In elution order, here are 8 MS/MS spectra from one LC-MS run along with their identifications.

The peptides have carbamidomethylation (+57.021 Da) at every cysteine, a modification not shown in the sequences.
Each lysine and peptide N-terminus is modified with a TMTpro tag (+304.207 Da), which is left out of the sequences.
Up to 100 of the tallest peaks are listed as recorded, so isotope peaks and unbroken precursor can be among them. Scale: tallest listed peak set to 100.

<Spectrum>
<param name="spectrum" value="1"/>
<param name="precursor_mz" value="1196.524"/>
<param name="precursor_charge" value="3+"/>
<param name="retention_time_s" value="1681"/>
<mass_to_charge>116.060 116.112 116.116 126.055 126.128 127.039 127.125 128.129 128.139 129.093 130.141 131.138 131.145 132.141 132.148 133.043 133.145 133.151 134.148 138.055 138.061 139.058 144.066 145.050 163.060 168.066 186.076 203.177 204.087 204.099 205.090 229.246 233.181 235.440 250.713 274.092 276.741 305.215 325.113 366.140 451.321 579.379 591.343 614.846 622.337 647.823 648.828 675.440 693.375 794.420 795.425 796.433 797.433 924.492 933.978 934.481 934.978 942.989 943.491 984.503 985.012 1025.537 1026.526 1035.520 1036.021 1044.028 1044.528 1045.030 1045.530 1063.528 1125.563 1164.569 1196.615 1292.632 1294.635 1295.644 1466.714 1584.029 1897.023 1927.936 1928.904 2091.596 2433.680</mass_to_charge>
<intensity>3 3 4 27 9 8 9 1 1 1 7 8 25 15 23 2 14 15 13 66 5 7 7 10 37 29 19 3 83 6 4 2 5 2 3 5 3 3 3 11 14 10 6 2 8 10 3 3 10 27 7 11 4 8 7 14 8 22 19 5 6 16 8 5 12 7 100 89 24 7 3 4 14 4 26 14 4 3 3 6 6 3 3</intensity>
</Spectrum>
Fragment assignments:
451.321 → y1 +K
579.379 → y2 +Q
796.433 → y4 +GC
924.492 → y6 +GA
1025.537 → y7 +T
1294.635 → y10 +PGD
647.823 → y10 2+
1466.714 → y12 +AT
591.343 → b3 +NAT
138.055 → ox HexNAc fragment
144.066 → ox HexNAc fragment
168.066 → ox HexNAc-2H2O
186.076 → ox HexNAc-H2O
204.087 → ox HexNAc
366.140 → ox HexHexNAc
942.989 → Y0 2+
1044.528 → Y1 2+
133.043 → Imm-C(cam)
305.215 → intact tag
126.128 → tag reporter
127.125 → tag reporter
128.129 → tag reporter
128.139 → tag reporter
130.141 → tag reporter
131.138 → tag reporter
131.145 → tag reporter
132.141 → tag reporter
132.148 → tag reporter
133.145 → tag reporter
133.151 → tag reporter
134.148 → tag reporter
139.058 → ox HexNAc fragment M+1
205.090 → ox HexNAc M+1
797.433 → y4 M+1
943.491 → Y0 2+ M+1
1045.030 → Y1 2+ M+1
1045.530 → Y1 2+ M+2
1295.644 → y10 M+1
Leading candidate: N[+1702.5813]ATPGDTGAGCQK
Estimated probability: 0.90
Molecular formula: C129[13C]14H237N21[15N]4O77S | Calculated mass: 3586.5470 Da | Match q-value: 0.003 | Protein match: Mucin-5AC (MUC5AC, P98088) | Organism: Homo sapiens | Precursor neutral mass: 3586.550 Da | Order not shown by the fragments: A2-T3, P4-D6, G8-A9, G10-C11

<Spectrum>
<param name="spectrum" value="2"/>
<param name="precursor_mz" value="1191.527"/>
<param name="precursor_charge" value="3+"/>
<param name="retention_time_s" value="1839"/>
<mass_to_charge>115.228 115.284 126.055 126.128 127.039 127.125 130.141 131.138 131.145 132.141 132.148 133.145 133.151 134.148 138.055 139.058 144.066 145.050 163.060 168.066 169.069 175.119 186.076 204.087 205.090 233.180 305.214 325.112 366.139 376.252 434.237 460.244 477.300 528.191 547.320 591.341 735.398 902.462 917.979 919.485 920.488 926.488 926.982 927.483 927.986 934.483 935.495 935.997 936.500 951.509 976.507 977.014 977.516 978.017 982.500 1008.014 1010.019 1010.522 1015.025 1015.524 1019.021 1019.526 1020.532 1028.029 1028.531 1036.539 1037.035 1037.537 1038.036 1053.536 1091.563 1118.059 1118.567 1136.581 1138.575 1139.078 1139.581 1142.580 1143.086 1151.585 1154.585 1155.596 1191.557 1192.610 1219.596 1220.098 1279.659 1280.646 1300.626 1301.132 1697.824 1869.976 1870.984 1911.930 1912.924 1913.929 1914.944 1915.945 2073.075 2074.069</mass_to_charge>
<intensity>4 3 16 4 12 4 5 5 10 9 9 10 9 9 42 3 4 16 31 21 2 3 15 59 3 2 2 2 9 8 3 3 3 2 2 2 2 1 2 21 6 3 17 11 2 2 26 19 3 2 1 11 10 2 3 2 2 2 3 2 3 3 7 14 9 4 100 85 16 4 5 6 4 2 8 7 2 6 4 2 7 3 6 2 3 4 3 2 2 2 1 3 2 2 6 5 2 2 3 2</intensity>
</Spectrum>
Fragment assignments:
175.119 → y1 +R
434.237 → y4 +GTT
547.320 → y5 +L
735.398 → y7 +ST
919.485 → y9 +PS
460.244 → y9 2+
1020.532 → y10 +T
1091.563 → y11 +A
1279.659 → y13 +ST
376.252 → b1 +A
477.300 → b2 +T
591.341 → b3 +N
951.509 → b7
902.462 → y9-NH3
934.483 → b7-NH3
138.055 → ox HexNAc fragment
144.066 → ox HexNAc fragment
168.066 → ox HexNAc-2H2O
186.076 → ox HexNAc-H2O
204.087 → ox HexNAc
366.139 → ox HexHexNAc
528.191 → ox Hex2HexNAc
935.495 → Y0 2+
1037.035 → Y1 2+
1138.575 → Y2 2+
1219.596 → Y3 2+
1300.626 → Y4 2+
1869.976 → Y0
2073.075 → Y1
305.214 → intact tag
126.128 → tag reporter
127.125 → tag reporter
130.141 → tag reporter
131.138 → tag reporter
131.145 → tag reporter
132.141 → tag reporter
132.148 → tag reporter
133.145 → tag reporter
133.151 → tag reporter
134.148 → tag reporter
139.058 → ox HexNAc fragment M+1
169.069 → ox HexNAc-2H2O M+1
205.090 → ox HexNAc M+1
920.488 → y9 M+1
935.997 → Y0 2+ M+1
936.500 → Y0 2+ M+2
1037.537 → Y1 2+ M+1
1038.036 → Y1 2+ M+2
1139.078 → Y2 2+ M+1
1139.581 → Y2 2+ M+2
1220.098 → Y3 2+ M+1
1301.132 → Y4 2+ M+1
1870.984 → Y0 M+1
2074.069 → Y1 M+1
Leading candidate: ATN[+1702.5813]STATPSSTLGTTR
Estimated probability: 0.90
Molecular formula: C134[13C]7H239N23[15N]2O80 | Calculated mass: 3571.5578 Da | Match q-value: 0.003 | Protein match: Mucin-5B (MUC5B, Q9HC84) | Organism: Homo sapiens | Precursor neutral mass: 3571.559 Da | Order not shown by the fragments: S4-T5, P8-S9, S10-T11, G13-T15

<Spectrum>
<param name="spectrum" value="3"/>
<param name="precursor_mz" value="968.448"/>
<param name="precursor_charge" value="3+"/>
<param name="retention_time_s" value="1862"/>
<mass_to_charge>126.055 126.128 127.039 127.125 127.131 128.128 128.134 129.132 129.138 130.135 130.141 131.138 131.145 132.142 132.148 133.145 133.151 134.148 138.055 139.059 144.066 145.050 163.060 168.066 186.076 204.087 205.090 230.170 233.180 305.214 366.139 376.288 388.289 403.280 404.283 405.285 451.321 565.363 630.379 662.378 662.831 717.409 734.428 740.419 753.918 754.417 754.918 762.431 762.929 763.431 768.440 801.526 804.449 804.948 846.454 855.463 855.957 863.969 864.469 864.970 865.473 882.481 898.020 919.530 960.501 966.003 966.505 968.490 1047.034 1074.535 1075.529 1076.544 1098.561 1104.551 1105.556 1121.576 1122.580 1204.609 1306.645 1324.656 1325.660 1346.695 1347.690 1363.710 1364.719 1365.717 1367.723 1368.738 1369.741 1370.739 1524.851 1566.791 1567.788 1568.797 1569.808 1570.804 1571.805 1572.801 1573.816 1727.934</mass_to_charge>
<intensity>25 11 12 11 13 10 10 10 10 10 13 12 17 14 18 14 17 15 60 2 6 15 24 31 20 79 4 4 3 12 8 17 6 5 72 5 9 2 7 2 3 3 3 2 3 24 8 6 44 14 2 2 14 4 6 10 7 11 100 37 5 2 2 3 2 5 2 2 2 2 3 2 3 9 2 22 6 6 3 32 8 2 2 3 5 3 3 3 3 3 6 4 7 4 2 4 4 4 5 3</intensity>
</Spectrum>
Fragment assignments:
451.321 → y1 +K
565.363 → y2 +N
1121.576 → y7
404.283 → b1 +V
630.379 → b3 +PE
717.409 → b4 +S
846.454 → b5 +E
960.501 → b6 +N
1074.535 → b7 +N
662.378 → y3-NH3
1104.551 → y7-NH3
376.288 → a1
138.055 → ox HexNAc fragment
144.066 → ox HexNAc fragment
168.066 → ox HexNAc-2H2O
186.076 → ox HexNAc-H2O
204.087 → ox HexNAc
366.139 → ox HexHexNAc
762.929 → Y0 2+
864.469 → Y1 2+
966.003 → Y2 2+
1047.034 → Y3 2+
1524.851 → Y0
1727.934 → Y1
305.214 → intact tag
126.128 → tag reporter
127.125 → tag reporter
127.131 → tag reporter
128.128 → tag reporter
128.134 → tag reporter
129.132 → tag reporter
129.138 → tag reporter
130.135 → tag reporter
130.141 → tag reporter
131.138 → tag reporter
131.145 → tag reporter
132.142 → tag reporter
132.148 → tag reporter
133.145 → tag reporter
133.151 → tag reporter
134.148 → tag reporter
139.059 → ox HexNAc fragment M+1
205.090 → ox HexNAc M+1
405.285 → b1 M+1
763.431 → Y0 2+ M+1
864.970 → Y1 2+ M+1
865.473 → Y1 2+ M+2
966.505 → Y2 2+ M+1
1105.556 → y7-NH3 M+1
1122.580 → y7 M+1
Leading candidate: VPESENN[+1378.4757]K
Estimated probability: 0.90
Molecular formula: C105[13C]14H197N15[15N]4O62 | Calculated mass: 2902.3198 Da | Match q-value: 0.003 | Protein match: Transport and Golgi organization protein 1 homolog (MIA3, Q5JRA6) | Organism: Homo sapiens | Precursor neutral mass: 2902.322 Da | Order not shown by the fragments: P2-E3

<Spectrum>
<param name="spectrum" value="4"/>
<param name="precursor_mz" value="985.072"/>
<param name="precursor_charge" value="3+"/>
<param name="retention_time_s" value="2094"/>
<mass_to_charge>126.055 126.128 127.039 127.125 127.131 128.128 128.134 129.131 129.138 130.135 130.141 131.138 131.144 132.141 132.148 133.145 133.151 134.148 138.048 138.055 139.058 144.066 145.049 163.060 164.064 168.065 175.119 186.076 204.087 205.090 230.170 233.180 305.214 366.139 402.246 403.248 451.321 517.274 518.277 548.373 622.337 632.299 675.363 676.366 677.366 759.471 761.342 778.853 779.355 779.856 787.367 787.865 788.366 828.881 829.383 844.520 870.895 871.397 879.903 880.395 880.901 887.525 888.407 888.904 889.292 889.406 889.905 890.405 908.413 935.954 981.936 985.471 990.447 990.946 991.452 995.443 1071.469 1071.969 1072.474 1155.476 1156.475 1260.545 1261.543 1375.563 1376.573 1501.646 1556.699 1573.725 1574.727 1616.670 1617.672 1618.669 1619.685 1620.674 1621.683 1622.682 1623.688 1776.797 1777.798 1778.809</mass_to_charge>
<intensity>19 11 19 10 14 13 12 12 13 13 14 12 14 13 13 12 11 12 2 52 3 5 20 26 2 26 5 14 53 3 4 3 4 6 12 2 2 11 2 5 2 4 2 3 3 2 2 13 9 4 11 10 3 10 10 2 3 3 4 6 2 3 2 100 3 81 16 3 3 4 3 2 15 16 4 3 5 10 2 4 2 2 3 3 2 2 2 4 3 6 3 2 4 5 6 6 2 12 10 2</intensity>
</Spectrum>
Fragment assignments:
175.119 → y1 +R
402.246 → y3 +NI
517.274 → y4 +D
632.299 → y5 +D
761.342 → y6 +E
908.413 → y7 +F
995.443 → y8 +S
1155.476 → y9 +C
138.055 → ox HexNAc fragment
144.066 → ox HexNAc fragment
168.065 → ox HexNAc-2H2O
186.076 → ox HexNAc-H2O
204.087 → ox HexNAc
366.139 → ox HexHexNAc
787.367 → Y0 2+
888.904 → Y1 2+
990.447 → Y2 2+
1071.469 → Y3 2+
1573.725 → Y0
1776.797 → Y1
305.214 → intact tag
126.128 → tag reporter
127.125 → tag reporter
127.131 → tag reporter
128.128 → tag reporter
128.134 → tag reporter
129.131 → tag reporter
129.138 → tag reporter
130.135 → tag reporter
130.141 → tag reporter
131.138 → tag reporter
131.144 → tag reporter
132.141 → tag reporter
132.148 → tag reporter
133.145 → tag reporter
133.151 → tag reporter
134.148 → tag reporter
139.058 → ox HexNAc fragment M+1
205.090 → ox HexNAc M+1
403.248 → y3 M+1
518.277 → y4 M+1
787.865 → Y0 2+ M+1
788.366 → Y0 2+ M+2
889.406 → Y1 2+ M+1
889.905 → Y1 2+ M+2
890.405 → Y1 2+ M+3
990.946 → Y2 2+ M+1
991.452 → Y2 2+ M+2
1071.969 → Y3 2+ M+1
1072.474 → Y3 2+ M+2
1156.475 → y9 M+1
1574.727 → Y0 M+1
1777.798 → Y1 M+1
1778.809 → Y1 M+2
Leading candidate: N[+1378.4757]CSFEDDNIR selected as M+1
Estimated probability: 0.90
Molecular formula: C110[13C]7H187N19[15N]2O64S | Calculated mass: 2951.1920 Da | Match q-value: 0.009 | Protein match: Glucoside xylosyltransferase 1 (GXYLT1, Q4G148) | Organism: Homo sapiens | Precursor neutral mass: 2952.194 Da (M+1 peak) | Order not shown by the fragments: N8-I9

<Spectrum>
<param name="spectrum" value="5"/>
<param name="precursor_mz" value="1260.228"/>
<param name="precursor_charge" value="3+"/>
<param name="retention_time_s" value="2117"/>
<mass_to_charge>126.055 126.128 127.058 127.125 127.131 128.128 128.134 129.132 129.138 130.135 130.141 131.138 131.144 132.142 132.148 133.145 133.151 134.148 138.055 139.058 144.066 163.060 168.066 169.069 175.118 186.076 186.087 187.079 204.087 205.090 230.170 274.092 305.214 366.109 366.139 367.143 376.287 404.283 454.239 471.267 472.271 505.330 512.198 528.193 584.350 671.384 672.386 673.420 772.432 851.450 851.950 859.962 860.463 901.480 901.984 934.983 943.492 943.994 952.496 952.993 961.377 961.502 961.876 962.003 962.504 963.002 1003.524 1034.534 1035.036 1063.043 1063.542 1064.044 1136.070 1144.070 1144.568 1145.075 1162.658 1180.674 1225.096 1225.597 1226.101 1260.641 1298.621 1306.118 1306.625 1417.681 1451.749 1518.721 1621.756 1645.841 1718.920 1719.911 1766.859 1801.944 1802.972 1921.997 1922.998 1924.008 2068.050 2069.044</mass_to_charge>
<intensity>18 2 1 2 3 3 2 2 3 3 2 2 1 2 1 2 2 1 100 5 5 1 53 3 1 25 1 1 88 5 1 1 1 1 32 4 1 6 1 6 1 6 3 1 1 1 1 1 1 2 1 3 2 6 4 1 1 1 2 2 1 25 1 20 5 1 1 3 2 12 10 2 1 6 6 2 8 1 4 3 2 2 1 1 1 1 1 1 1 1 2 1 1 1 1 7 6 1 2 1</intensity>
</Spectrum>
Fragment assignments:
175.118 → y1 +R
471.267 → y4 +PAQ
671.384 → y6 +SL
772.432 → y7 +T
404.283 → b1 +V
505.330 → b2 +T
673.420 → b4 +PA
454.239 → y4-NH3
1298.621 → y12-NH3
376.287 → a1
138.055 → ox HexNAc fragment
144.066 → ox HexNAc fragment
168.066 → ox HexNAc-2H2O
186.076 → ox HexNAc-H2O
204.087 → ox HexNAc
366.139 → ox HexHexNAc
512.198 → ox HexHexNAcFuc
528.193 → ox Hex2HexNAc
859.962 → Y0 2+
961.502 → Y1 2+
1034.534 → Y1+Fuc 2+
1063.043 → Y2 2+
1144.070 → Y3 2+
1225.096 → Y4 2+
1306.118 → Y5 2+
1718.920 → Y0
1921.997 → Y1
2068.050 → Y1+Fuc
305.214 → intact tag
126.128 → tag reporter
127.125 → tag reporter
127.131 → tag reporter
128.128 → tag reporter
128.134 → tag reporter
129.132 → tag reporter
129.138 → tag reporter
130.135 → tag reporter
130.141 → tag reporter
131.138 → tag reporter
131.144 → tag reporter
132.142 → tag reporter
132.148 → tag reporter
133.145 → tag reporter
133.151 → tag reporter
134.148 → tag reporter
139.058 → ox HexNAc fragment M+1
169.069 → ox HexNAc-2H2O M+1
187.079 → ox HexNAc-H2O M+1
205.090 → ox HexNAc M+1
367.143 → ox HexHexNAc M+1
472.271 → y4 M+1
672.386 → y6 M+1
860.463 → Y0 2+ M+1
962.003 → Y1 2+ M+1
962.504 → Y1 2+ M+2
963.002 → Y1 2+ M+3
1035.036 → Y1+Fuc 2+ M+1
1063.542 → Y2 2+ M+1
1064.044 → Y2 2+ M+2
1144.568 → Y3 2+ M+1
1145.075 → Y3 2+ M+2
1225.597 → Y4 2+ M+1
1226.101 → Y4 2+ M+2
1306.625 → Y5 2+ M+1
1719.911 → Y0 M+1
1922.998 → Y1 M+1
1924.008 → Y1 M+2
2069.044 → Y1+Fuc M+1
Leading candidate: VTPACNTSLPAQR carrying about 2060 Da of N-glycan of unsettled composition
Estimated probability: 0.90
Precursor neutral mass: 3777.662 Da

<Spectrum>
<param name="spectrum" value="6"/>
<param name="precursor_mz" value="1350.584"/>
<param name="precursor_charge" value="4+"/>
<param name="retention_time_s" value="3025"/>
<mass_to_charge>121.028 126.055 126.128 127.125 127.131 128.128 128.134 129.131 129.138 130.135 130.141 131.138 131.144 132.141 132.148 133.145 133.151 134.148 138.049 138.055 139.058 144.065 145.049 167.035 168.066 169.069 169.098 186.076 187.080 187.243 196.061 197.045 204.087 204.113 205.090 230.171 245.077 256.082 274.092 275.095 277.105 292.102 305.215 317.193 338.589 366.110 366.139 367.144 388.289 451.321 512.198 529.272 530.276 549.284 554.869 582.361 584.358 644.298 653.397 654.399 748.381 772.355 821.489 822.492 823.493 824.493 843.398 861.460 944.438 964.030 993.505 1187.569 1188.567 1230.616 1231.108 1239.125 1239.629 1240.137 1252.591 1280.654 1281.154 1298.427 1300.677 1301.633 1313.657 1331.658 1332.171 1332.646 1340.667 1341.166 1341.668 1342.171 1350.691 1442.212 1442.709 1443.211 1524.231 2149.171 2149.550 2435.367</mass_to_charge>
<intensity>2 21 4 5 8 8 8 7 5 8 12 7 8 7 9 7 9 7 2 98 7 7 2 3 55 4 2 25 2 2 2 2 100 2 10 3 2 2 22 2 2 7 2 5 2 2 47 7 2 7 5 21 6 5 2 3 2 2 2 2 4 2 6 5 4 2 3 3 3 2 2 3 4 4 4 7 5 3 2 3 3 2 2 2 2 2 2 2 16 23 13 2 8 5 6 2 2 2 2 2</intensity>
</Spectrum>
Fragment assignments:
317.193 → y3 +AAR
529.272 → y5 +PD
644.298 → y6 +D
772.355 → y7 +Q
843.398 → y8 +A
944.438 → y9 +T
1187.569 → y12 +GSV
549.284 → b2 +ED
748.381 → b4 +AQ
861.460 → b5 +I
138.055 → ox HexNAc fragment
144.065 → ox HexNAc fragment
168.066 → ox HexNAc-2H2O
186.076 → ox HexNAc-H2O
204.087 → ox HexNAc
274.092 → ox NeuAc-H2O
292.102 → ox NeuAc
366.139 → ox HexHexNAc
512.198 → ox HexHexNAcFuc
1239.125 → Y0 2+
1340.667 → Y1 2+
1442.212 → Y2 2+
305.215 → intact tag
126.128 → tag reporter
127.125 → tag reporter
127.131 → tag reporter
128.128 → tag reporter
128.134 → tag reporter
129.131 → tag reporter
129.138 → tag reporter
130.135 → tag reporter
130.141 → tag reporter
131.138 → tag reporter
131.144 → tag reporter
132.141 → tag reporter
132.148 → tag reporter
133.145 → tag reporter
133.151 → tag reporter
134.148 → tag reporter
139.058 → ox HexNAc fragment M+1
169.069 → ox HexNAc-2H2O M+1
187.080 → ox HexNAc-H2O M+1
205.090 → ox HexNAc M+1
275.095 → ox NeuAc-H2O M+1
367.144 → ox HexHexNAc M+1
530.276 → y5 M+1
1188.567 → y12 M+1
1239.629 → Y0 2+ M+1
1240.137 → Y0 2+ M+2
1341.166 → Y1 2+ M+1
1341.668 → Y1 2+ M+2
1342.171 → Y1 2+ M+3
1442.709 → Y2 2+ M+1
1443.211 → Y2 2+ M+2
Leading candidate: EDAQINTTIGSVTAQDPDAAR plus an N-glycan near 2920 Da; its composition is open, taking the precursor as the M+2 isotope peak
Estimated probability: 0.90
Precursor neutral mass: 5398.307 Da

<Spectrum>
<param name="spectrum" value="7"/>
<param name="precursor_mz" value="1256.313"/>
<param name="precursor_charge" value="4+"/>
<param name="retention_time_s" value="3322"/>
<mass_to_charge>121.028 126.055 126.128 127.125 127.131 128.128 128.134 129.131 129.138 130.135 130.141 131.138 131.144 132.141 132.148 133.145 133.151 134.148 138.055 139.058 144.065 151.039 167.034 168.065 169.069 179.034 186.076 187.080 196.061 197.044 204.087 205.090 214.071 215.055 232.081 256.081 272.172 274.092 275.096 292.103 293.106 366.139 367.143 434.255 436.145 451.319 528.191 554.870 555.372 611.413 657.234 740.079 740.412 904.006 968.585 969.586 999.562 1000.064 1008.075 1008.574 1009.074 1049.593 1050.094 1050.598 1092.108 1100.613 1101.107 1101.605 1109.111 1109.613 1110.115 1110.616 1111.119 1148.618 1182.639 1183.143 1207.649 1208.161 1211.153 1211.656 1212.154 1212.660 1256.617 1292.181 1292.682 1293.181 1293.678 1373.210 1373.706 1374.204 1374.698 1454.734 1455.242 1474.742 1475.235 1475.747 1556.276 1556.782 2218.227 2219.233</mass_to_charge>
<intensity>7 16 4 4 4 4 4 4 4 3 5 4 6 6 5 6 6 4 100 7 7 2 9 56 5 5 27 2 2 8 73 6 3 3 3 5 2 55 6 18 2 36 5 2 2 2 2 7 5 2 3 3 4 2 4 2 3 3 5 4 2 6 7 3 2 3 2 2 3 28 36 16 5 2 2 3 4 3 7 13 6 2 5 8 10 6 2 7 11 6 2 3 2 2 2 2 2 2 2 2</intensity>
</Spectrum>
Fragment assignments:
272.172 → y2 +PR
968.585 → y5 +TYK
1148.618 → b8
138.055 → ox HexNAc fragment
144.065 → ox HexNAc fragment
168.065 → ox HexNAc-2H2O
186.076 → ox HexNAc-H2O
204.087 → ox HexNAc
274.092 → ox NeuAc-H2O
292.103 → ox NeuAc
366.139 → ox HexHexNAc
528.191 → ox Hex2HexNAc
657.234 → ox HexHexNAcNeuAc
740.079 → Y1 3+
1008.075 → Y0 2+
1109.613 → Y1 2+
1182.639 → Y1+Fuc 2+
1211.153 → Y2 2+
1292.181 → Y3 2+
1373.210 → Y4 2+
2218.227 → Y1
126.128 → tag reporter
127.125 → tag reporter
127.131 → tag reporter
128.128 → tag reporter
128.134 → tag reporter
129.131 → tag reporter
129.138 → tag reporter
130.135 → tag reporter
130.141 → tag reporter
131.138 → tag reporter
131.144 → tag reporter
132.141 → tag reporter
132.148 → tag reporter
133.145 → tag reporter
133.151 → tag reporter
134.148 → tag reporter
139.058 → ox HexNAc fragment M+1
169.069 → ox HexNAc-2H2O M+1
187.080 → ox HexNAc-H2O M+1
205.090 → ox HexNAc M+1
275.096 → ox NeuAc-H2O M+1
293.106 → ox NeuAc M+1
367.143 → ox HexHexNAc M+1
740.412 → Y1 3+ M+1
969.586 → y5 M+1
1008.574 → Y0 2+ M+1
1009.074 → Y0 2+ M+2
1110.115 → Y1 2+ M+1
1110.616 → Y1 2+ M+2
1111.119 → Y1 2+ M+3
1183.143 → Y1+Fuc 2+ M+1
1211.656 → Y2 2+ M+1
1212.154 → Y2 2+ M+2
1212.660 → Y2 2+ M+3
1292.682 → Y3 2+ M+1
1293.181 → Y3 2+ M+2
1293.678 → Y3 2+ M+3
1373.706 → Y4 2+ M+1
1374.204 → Y4 2+ M+2
1374.698 → Y4 2+ M+3
2219.233 → Y1 M+1
Leading candidate: GLN[+3007.0580]LTEDTYKPR
Estimated probability: 0.90
Molecular formula: C192[13C]14H335N27[15N]4O110 | Calculated mass: 5021.1924 Da | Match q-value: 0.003 | Protein match: Galectin-3-binding protein (LGALS3BP, Q08380) | Organism: Homo sapiens | Precursor neutral mass: 5021.223 Da | Order not shown by the fragments: G1-D7, Y9-K10, P11-R12

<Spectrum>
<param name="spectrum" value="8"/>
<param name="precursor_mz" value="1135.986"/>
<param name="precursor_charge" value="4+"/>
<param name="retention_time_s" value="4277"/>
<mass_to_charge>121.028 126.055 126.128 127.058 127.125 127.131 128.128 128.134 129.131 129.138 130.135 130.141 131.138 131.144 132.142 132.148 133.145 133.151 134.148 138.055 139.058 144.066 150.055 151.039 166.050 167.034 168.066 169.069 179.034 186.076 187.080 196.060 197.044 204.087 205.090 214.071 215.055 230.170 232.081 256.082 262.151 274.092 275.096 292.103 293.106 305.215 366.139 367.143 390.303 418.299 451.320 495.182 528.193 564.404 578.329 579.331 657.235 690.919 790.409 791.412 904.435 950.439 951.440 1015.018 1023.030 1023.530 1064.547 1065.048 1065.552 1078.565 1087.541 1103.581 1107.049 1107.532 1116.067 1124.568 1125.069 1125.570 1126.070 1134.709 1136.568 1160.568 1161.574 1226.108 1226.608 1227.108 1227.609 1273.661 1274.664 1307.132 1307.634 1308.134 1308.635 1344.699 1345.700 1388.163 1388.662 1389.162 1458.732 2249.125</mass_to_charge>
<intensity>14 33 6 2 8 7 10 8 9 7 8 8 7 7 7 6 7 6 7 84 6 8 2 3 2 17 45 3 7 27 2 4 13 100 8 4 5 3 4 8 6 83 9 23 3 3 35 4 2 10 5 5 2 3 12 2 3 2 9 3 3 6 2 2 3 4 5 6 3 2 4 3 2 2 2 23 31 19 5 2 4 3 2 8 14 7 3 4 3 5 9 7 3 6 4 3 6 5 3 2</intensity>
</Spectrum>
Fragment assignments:
262.151 → y2 +SR
418.299 → b1 +L
578.329 → b2 +C
790.409 → b4 +PD
950.439 → b5 +C
1160.568 → b7 +PL
1273.661 → b8 +L
1344.699 → b9 +A
390.303 → a1
138.055 → ox HexNAc fragment
144.066 → ox HexNAc fragment
168.066 → ox HexNAc-2H2O
186.076 → ox HexNAc-H2O
204.087 → ox HexNAc
274.092 → ox NeuAc-H2O
292.103 → ox NeuAc
366.139 → ox HexHexNAc
528.193 → ox Hex2HexNAc
657.235 → ox HexHexNAcNeuAc
1023.030 → Y0 2+
1124.568 → Y1 2+
1226.108 → Y2 2+
1307.132 → Y3 2+
1388.163 → Y4 2+
305.215 → intact tag
126.128 → tag reporter
127.125 → tag reporter
127.131 → tag reporter
128.128 → tag reporter
128.134 → tag reporter
129.131 → tag reporter
129.138 → tag reporter
130.135 → tag reporter
130.141 → tag reporter
131.138 → tag reporter
131.144 → tag reporter
132.142 → tag reporter
132.148 → tag reporter
133.145 → tag reporter
133.151 → tag reporter
134.148 → tag reporter
139.058 → ox HexNAc fragment M+1
169.069 → ox HexNAc-2H2O M+1
187.080 → ox HexNAc-H2O M+1
205.090 → ox HexNAc M+1
275.096 → ox NeuAc-H2O M+1
293.106 → ox NeuAc M+1
367.143 → ox HexHexNAc M+1
579.331 → b2 M+1
791.412 → b4 M+1
951.440 → b5 M+1
1023.530 → Y0 2+ M+1
1125.069 → Y1 2+ M+1
1125.570 → Y1 2+ M+2
1126.070 → Y1 2+ M+3
1161.574 → b7 M+1
1226.608 → Y2 2+ M+1
1227.108 → Y2 2+ M+2
1227.609 → Y2 2+ M+3
1274.664 → b8 M+1
1307.634 → Y3 2+ M+1
1308.134 → Y3 2+ M+2
1308.635 → Y3 2+ M+3
1345.700 → b9 M+1
1388.662 → Y4 2+ M+1
1389.162 → Y4 2+ M+2
Leading candidate: LCPDCPLLAPLN[+2495.8679]DSR
Estimated probability: 0.90
Molecular formula: C176[13C]7H299N29[15N]2O96S2 | Calculated mass: 4539.9085 Da | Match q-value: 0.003 | Protein match: Alpha-2-HS-glycoprotein (AHSG, P12763) | Organism: Bos taurus | Precursor neutral mass: 4539.915 Da | Order not shown by the fragments: P3-D4, P6-L7, P10-D13, S14-R15

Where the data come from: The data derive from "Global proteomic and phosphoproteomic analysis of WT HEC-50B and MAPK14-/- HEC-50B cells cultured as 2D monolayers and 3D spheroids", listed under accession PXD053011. Organism of origin: Homo sapiens. Sample details: strain: HEC-50B; material: cells; time: 12 days culture; extract: phosphopeptides (Fe-NTA enrichment); mixed conditions: wild type and MAPK14 knockout, 2D monolayer and 3D spheroid; fraction: 4. Proteolytic enzyme: trypsin. Precursors were fragmented using HCD; instrument: Orbitrap Exploris 480.